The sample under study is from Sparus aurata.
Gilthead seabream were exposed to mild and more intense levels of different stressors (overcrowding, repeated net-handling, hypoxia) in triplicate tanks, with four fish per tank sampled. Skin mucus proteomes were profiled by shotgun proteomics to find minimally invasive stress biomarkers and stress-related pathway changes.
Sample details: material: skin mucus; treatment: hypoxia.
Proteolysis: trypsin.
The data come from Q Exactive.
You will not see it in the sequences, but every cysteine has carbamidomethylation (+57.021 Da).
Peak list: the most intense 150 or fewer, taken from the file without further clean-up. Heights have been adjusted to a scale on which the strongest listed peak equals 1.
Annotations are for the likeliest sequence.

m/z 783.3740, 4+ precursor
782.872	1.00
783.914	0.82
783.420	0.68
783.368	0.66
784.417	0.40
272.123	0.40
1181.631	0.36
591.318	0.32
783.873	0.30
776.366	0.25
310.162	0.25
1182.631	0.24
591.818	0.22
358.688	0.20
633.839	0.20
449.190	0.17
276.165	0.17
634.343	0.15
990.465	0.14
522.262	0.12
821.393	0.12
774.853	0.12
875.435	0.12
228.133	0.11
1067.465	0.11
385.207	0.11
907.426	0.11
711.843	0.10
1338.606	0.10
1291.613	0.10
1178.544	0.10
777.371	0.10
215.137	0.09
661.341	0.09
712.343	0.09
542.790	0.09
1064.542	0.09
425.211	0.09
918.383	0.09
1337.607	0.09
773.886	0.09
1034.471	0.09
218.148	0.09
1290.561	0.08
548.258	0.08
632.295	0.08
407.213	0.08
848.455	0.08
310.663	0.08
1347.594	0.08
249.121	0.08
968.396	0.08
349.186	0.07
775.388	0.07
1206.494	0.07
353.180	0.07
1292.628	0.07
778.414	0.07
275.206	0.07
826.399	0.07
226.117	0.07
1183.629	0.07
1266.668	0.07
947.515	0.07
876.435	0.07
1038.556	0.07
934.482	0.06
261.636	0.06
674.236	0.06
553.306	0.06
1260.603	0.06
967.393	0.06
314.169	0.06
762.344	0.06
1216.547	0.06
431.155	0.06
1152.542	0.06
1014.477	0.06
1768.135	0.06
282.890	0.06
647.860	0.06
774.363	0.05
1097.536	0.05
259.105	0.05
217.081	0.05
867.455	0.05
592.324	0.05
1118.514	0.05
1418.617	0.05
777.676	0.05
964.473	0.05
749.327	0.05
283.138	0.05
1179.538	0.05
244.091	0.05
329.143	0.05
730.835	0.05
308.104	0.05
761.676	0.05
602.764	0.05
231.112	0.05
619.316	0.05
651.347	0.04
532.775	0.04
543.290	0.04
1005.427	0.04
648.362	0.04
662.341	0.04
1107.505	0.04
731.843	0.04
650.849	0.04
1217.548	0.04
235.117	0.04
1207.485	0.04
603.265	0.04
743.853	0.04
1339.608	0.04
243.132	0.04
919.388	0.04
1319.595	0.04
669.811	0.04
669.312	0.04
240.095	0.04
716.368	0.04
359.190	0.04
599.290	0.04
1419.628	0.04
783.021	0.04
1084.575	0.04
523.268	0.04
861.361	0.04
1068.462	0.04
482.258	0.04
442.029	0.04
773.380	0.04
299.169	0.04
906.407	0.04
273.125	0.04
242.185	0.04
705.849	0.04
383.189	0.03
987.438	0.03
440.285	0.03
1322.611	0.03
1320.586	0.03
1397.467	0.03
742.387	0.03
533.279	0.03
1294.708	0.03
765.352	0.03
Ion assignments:
276.165 y2 +TR
632.295 y6
861.361 y9 +GGD
918.383 y10 +G
1005.427 y11 +S
1206.494 y14 +GGS
425.211 b6
522.262 b7 +P
619.316 b8 +P
716.368 b9 +P
1064.542 b13
591.318 a8
783.368 prec++++
523.268 b7 isotope
592.324 a8 isotope
919.388 y10 isotope
Best match: APAGGAPPPPPPGPPPPPM[Oxidation]DLGGSSGGGDSGPDTR (0.85); alternatively something else (0.15)
Molecular formula: C134H204N38O47S; Precursor error: +6.6 ppm; Intensity explained: 13%; Taxon: Sparus aurata; Neutral mass: 3129.467 Da
Likely co-fragmented peptide: NLGESEIRDAMMAK/2 at m/z 782.87, with y2 218.148, b2 228.133, y3 349.186, b9 1014.477, b11 1216.547, y12 1337.607, b12 1347.594